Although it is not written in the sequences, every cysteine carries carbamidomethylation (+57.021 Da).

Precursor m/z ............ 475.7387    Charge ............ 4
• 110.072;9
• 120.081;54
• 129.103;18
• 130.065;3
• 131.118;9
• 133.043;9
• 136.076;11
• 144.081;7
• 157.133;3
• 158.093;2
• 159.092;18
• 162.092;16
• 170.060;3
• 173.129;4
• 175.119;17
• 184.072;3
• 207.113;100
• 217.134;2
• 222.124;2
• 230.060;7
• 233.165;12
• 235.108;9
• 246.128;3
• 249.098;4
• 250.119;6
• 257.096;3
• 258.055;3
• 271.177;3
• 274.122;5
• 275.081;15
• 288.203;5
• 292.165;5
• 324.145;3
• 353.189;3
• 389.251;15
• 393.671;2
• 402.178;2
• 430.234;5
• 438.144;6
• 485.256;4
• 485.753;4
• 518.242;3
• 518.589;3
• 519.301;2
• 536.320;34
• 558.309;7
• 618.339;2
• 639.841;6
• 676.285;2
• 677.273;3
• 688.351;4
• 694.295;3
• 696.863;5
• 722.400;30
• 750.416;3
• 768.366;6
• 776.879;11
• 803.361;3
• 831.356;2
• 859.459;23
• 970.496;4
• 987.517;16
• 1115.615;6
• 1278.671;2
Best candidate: SFICNYKQHWFTIR
Est. probability: 0.99
Modifications: only the fixed ones
Molecular formula: C89H126N24O21S
Intensity explained: 77%
Cleavages seen: 12 of 13
Fragment matches: [(207.113, "a2"), (120.081, "immonium F"), (536.320, "y4"), (722.400, "y5"), (859.459, "y6"), (159.092, "immonium W"), (175.119, "y1"), (987.517, "y7"), (275.081, "int(CN)"), (389.251, "y3"), (136.076, "immonium Y"), (776.879, "y11^2"), (110.072, "immonium H"), (235.108, "b2"), (133.043, "immonium C(cam)"), (558.309, "y8^2"), (639.841, "y9^2"), (438.144, "int(CNY)"), (1115.615, "y8"), (768.366, "y11-NH3^2"), (696.863, "y10^2"), (274.122, "int(IC)"), (430.234, "y6^2"), (292.165, "int(YK)"), (288.203, "y2"), (485.753, "y7-NH3^2"), (970.496, "y7-NH3"), (688.351, "y10-NH3^2"), (485.256, "y7-H2O^2"), (271.177, "y2-NH3"), (353.189, "y5-NH3^2"), (246.128, "int(IC-CO)"), (324.145, "int(HW)"), (158.093, "y1-NH3"), (1278.671, "y9")]

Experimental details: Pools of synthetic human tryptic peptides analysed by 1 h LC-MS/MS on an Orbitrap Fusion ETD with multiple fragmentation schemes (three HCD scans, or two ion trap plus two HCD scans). Conditions of this sample: run type: standard. Method used for fragmentation: HCD. Sample: chemically synthesised peptides.